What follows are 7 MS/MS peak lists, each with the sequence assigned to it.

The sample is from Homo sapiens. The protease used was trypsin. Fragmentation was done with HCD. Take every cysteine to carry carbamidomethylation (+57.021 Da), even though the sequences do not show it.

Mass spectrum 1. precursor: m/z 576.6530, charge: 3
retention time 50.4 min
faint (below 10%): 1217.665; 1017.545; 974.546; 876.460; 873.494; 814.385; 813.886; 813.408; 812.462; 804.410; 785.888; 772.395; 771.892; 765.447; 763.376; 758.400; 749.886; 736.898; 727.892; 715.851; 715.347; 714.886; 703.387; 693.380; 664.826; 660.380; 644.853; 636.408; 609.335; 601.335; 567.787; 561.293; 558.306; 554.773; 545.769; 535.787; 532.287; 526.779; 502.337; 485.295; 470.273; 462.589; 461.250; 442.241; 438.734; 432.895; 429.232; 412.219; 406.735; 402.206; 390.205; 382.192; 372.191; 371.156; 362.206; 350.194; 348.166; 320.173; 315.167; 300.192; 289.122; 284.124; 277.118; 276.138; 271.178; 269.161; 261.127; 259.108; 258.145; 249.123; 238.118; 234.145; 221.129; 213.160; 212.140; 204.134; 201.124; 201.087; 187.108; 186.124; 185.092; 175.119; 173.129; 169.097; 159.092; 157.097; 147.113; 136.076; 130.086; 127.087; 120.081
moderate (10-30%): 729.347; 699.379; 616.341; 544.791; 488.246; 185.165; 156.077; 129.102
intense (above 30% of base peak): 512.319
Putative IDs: {"(carb)-VLSPADKTNVKAAWGK": "90%"}
Modifications: carbamylation on the N-terminus
Taxon: Homo sapiens
Residues the ladder does not order: V1-L2, D6-K7, N9-V10, A13-W14
Ion assignments: 129.102 y_1-H2O, 130.086 y_1-NH3, 147.113 y_1, 159.092 imm(W), 186.124 y_2-H2O, 187.108 y_2-NH3, 204.134 y_2, 461.250 y_4, 462.589 y_13 3+, 532.287 y_5, 609.335 y_11 2+, 644.853 y_12 2+, 660.380 y_6, 693.380 y_13 2+, 727.892 y_14-H2O 2+, 736.898 y_14 2+, 873.494 y_8, 974.546 y_9, 1217.665 y_11

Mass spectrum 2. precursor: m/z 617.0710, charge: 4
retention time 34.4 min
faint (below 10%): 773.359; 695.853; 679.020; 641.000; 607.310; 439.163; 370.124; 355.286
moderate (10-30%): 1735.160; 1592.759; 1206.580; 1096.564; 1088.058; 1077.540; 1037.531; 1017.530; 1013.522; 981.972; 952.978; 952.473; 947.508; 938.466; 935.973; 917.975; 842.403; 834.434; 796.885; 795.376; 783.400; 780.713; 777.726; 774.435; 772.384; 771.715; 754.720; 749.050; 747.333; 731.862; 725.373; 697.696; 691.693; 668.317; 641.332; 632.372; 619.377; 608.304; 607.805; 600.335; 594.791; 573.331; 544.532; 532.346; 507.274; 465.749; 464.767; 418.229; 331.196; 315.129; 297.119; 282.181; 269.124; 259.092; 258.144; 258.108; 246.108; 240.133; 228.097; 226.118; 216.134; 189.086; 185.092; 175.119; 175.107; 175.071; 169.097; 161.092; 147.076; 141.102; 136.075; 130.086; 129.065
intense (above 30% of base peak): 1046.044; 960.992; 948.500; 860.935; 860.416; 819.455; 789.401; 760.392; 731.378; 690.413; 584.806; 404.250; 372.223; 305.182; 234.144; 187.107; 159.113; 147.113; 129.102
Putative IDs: {"VSSTGLSLKKEEEEEEASKVASK": "99%"}
Modifications: none
Taxon: Homo sapiens
Residues the ladder does not order: S7-L8, K10-E11
Ion assignments: 129.102 y_1-H2O, 130.086 y_1-NH3, 147.076 int(SS-CO), 147.113 y_1, 159.113 a_2, 161.092 int(ST-CO), 169.097 b_2-H2O, 175.071 int(SS), 187.107 b_2, 189.086 int(ST), 216.134 y_2-H2O, 228.097 int(STG-H2O), 234.144 y_2, 240.133 int(KE-H2O), 246.108 int(STG), 258.144 int(KE), 259.092 int(EE), 305.182 y_3, 404.250 y_4, 465.749 y_9-H2O 2+, 532.346 y_5, 594.791 y_11-H2O 2+, 619.377 y_6, 641.000 y_17 3+, 641.332 y_17 3+ isotope, 668.317 y_12 2+, 690.413 y_7, 697.696 y_19 3+, 731.378 y_20 3+, 760.392 y_21 3+, 789.401 y_22 3+, 796.885 y_14 2+, 819.455 y_8, 860.935 y_15 2+, 948.500 y_9, 952.473 y_17-NH3 2+, 952.978 y_17-NH3 2+ isotope, 960.992 y_17 2+, 1017.530 y_18 2+, 1037.531 y_19-NH3 2+, 1046.044 y_19 2+, 1077.540 y_10, 1088.058 y_20-NH3 2+, 1096.564 y_20 2+, 1206.580 y_11, 1592.759 y_14

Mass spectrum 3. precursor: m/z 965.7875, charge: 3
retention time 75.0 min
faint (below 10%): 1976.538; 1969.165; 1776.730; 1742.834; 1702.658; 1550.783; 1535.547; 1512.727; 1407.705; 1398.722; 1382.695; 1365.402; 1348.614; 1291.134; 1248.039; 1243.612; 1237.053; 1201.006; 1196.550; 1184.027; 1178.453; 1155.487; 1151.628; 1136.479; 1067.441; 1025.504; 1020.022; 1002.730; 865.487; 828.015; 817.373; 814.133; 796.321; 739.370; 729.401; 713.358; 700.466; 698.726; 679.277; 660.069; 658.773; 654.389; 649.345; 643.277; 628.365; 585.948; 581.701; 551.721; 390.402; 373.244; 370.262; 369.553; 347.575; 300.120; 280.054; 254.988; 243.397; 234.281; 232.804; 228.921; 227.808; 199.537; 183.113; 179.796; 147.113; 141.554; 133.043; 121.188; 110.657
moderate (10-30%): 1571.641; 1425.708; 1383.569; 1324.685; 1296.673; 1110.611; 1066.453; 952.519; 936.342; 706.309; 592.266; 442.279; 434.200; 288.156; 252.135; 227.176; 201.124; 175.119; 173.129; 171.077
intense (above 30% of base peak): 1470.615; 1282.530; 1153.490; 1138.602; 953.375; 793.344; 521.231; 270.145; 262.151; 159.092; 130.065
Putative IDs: {"LSSLPRGPGSWWTSTESLCSNASGDSR": "99%"}
Modifications: only the fixed ones
Taxon: Homo sapiens
Residues the ladder does not order: L1-S2, P5-R6, G7-G9, G24-D25
Ion assignments: 133.043 imm(C(cam)), 159.092 imm(W), 173.129 a_2, 175.119 y_1, 183.113 b_2-H2O, 201.124 b_2, 262.151 y_2, 270.145 b_3-H2O, 288.156 b_3, 434.200 y_4, 521.231 y_5, 592.266 y_6, 654.389 b_6, 706.309 y_7, 713.358 b_13 2+, 793.344 y_8, 865.487 b_9, 936.342 y_9-NH3, 952.519 b_10, 953.375 y_9, 1066.453 y_10, 1110.611 a_11, 1136.479 y_11-NH3, 1138.602 b_11, 1153.490 y_11, 1248.039 y_23 2+, 1282.530 y_12, 1324.685 b_12, 1383.569 y_13, 1407.705 b_13-H2O, 1425.708 b_13, 1470.615 y_14, 1571.641 y_15, 1742.834 b_16

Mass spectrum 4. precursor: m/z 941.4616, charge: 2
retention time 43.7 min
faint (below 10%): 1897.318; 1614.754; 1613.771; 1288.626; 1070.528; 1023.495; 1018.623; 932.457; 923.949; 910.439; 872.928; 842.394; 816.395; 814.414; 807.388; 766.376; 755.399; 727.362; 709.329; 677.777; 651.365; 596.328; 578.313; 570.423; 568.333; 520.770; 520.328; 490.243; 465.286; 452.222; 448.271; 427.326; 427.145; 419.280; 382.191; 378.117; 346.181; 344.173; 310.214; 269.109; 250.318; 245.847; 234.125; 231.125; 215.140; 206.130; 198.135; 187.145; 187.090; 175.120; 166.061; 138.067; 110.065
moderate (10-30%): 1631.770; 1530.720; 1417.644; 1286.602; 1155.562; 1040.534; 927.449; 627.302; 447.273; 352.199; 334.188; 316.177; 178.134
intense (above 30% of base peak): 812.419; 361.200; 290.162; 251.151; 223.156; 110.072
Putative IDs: {"HLTIMMDIDGKHEWR": "99%"}
Modifications: none
Taxon: Homo sapiens
Residues the ladder does not order: none
Ion assignments: 110.072 imm(H), 175.120 y_1, 187.145 int(LT-CO), 215.140 int(LT), 223.156 a_2, 251.151 b_2, 334.188 b_3-H2O, 344.173 y_2-NH3, 346.181 int(TIM), 352.199 b_3, 361.200 y_2, 378.117 int(MMD), 447.273 b_4-H2O, 465.286 b_4, 490.243 y_3, 520.770 y_8 2+, 568.333 a_5, 578.313 b_5-H2O, 596.328 b_5, 627.302 y_4, 709.329 y_11 2+, 727.362 b_6, 755.399 y_5, 807.388 y_13-H2O 2+, 812.419 y_6, 816.395 y_13 2+, 842.394 b_7, 872.928 y_14 2+, 927.449 y_7, 932.457 precursor-H2O 2+, 1023.495 y_8-NH3, 1040.534 y_8, 1155.562 y_9, 1286.602 y_10, 1417.644 y_11, 1530.720 y_12, 1613.771 y_13-H2O, 1614.754 y_13-NH3, 1631.770 y_13

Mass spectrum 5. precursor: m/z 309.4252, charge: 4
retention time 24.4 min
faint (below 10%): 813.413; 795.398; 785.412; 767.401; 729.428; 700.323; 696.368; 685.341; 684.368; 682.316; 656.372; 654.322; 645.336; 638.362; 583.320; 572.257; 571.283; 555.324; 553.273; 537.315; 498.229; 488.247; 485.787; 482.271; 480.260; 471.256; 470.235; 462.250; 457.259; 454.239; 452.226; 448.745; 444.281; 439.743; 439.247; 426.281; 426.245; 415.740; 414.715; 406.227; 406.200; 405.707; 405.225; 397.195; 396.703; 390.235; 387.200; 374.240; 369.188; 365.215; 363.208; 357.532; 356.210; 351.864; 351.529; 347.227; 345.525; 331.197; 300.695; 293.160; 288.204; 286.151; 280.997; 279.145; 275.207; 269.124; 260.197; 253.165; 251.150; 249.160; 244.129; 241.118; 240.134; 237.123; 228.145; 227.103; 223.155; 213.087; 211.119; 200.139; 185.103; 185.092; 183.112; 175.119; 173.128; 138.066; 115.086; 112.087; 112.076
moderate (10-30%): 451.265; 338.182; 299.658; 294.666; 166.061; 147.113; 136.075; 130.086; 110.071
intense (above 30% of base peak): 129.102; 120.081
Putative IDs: {"FKETERPSIK": "99%"}
Modifications: none
Taxon: Homo sapiens
Residues the ladder does not order: none
Ion assignments: 112.087 imm(R-NH3), 120.081 imm(F), 129.102 y_1-H2O, 130.086 y_1-NH3, 147.113 y_1, 260.197 y_2, 300.695 y_5 2+, 347.227 y_3, 356.210 y_6-H2O 2+, 363.208 y_9 3+, 365.215 y_6 2+, 387.200 b_3-H2O, 415.740 y_7 2+, 444.281 y_4, 470.235 int(ERPS), 471.256 y_8-H2O 2+, 480.260 y_8 2+, 488.247 b_8 2+, 729.428 y_6

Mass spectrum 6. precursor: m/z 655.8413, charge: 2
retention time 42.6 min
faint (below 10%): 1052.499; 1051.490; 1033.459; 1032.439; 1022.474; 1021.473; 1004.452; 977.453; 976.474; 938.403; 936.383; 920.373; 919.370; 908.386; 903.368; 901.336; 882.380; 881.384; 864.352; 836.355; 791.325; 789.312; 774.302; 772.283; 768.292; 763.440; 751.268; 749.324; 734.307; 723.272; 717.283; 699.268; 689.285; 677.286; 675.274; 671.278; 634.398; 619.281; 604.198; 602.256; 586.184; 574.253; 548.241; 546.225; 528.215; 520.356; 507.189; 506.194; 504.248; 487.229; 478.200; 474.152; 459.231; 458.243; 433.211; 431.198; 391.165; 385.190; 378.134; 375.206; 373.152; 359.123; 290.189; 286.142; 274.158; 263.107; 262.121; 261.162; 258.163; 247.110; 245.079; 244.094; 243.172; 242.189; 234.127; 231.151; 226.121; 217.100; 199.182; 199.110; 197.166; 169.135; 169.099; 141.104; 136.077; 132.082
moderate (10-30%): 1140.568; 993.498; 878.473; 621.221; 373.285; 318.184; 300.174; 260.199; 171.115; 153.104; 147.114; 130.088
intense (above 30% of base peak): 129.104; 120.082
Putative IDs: {"(ac)-KFDDENFILK": "99%"}
Modifications: acetylation on the N-terminus
Taxon: Homo sapiens
Residues the ladder does not order: none
Ion assignments: 120.082 imm(F), 129.104 y_1-H2O, 130.088 y_1-NH3, 147.114 y_1, 171.115 b_1, 234.127 int(NF-CO), 242.189 y_2-H2O, 243.172 y_2-NH3, 244.094 int(EN), 245.079 int(DE), 260.199 y_2, 261.162 int(FI), 262.121 int(NF), 263.107 int(FD), 290.189 a_2, 300.174 b_2-H2O, 318.184 b_2, 359.123 int(DEN), 373.152 int(ENF-H2O), 373.285 y_3, 375.206 int(NFI), 378.134 int(FDD), 391.165 int(ENF), 433.211 b_3, 474.152 int(DDEN), 504.248 int(ENFI), 506.194 int(DENF), 520.356 y_4, 548.241 b_4, 634.398 y_5, 677.286 b_5, 763.440 y_6, 774.302 b_6-NH3, 791.325 b_6, 878.473 y_7, 938.403 b_7, 976.474 y_8-NH3, 993.498 y_8, 1051.490 b_8, 1052.499 b_8 isotope, 1140.568 y_9

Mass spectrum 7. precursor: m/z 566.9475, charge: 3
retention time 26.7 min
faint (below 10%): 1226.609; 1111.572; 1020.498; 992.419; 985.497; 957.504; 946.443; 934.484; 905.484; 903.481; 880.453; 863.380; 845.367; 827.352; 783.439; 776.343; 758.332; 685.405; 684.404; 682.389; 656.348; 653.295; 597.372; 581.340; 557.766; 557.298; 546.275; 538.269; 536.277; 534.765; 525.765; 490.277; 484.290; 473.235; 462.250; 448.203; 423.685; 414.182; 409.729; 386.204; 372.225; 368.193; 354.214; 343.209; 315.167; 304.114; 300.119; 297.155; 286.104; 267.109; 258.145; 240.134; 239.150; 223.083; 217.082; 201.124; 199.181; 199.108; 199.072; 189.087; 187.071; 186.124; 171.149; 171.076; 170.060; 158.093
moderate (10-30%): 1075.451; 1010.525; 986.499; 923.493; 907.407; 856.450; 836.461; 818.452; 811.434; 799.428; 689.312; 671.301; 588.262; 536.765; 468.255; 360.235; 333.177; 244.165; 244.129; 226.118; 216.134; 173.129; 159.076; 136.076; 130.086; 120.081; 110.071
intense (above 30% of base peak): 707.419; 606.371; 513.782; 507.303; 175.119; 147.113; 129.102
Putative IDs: {"ADKASDTSSETVFGKR": "99%"}
Modifications: none
Taxon: Homo sapiens
Residues the ladder does not order: A1-D2, G14-K15
Ion assignments: 120.081 imm(F), 158.093 y_1-NH3, 159.076 a_2, 171.076 int(TS-H2O), 173.129 int(TV-CO), 175.119 y_1, 186.124 int(GK), 187.071 b_2, 189.087 int(TS), 199.072 int(DT-H2O), 201.124 int(TV), 216.134 int(DK-CO), 217.082 int(DT), 244.129 int(DK), 286.104 int(SDT-H2O), 297.155 b_3-H2O, 304.114 int(SDT), 315.167 b_3, 343.209 y_3-NH3, 354.214 y_6 2+, 360.235 y_3, 368.193 b_4-H2O, 386.204 b_4, 409.729 y_7-H2O 2+, 462.250 y_8 2+, 473.235 b_5, 490.277 y_4-NH3, 507.303 y_4, 588.262 b_6, 606.371 y_5, 671.301 b_7-H2O, 689.312 b_7, 707.419 y_6, 758.332 b_8-H2O, 776.343 b_8, 818.452 y_7-H2O, 836.461 y_7, 845.367 b_9-H2O, 863.380 b_9, 905.484 y_8-H2O, 923.493 y_8, 992.419 b_10, 1010.525 y_9, 1075.451 b_11-H2O, 1111.572 y_10, 1226.609 y_11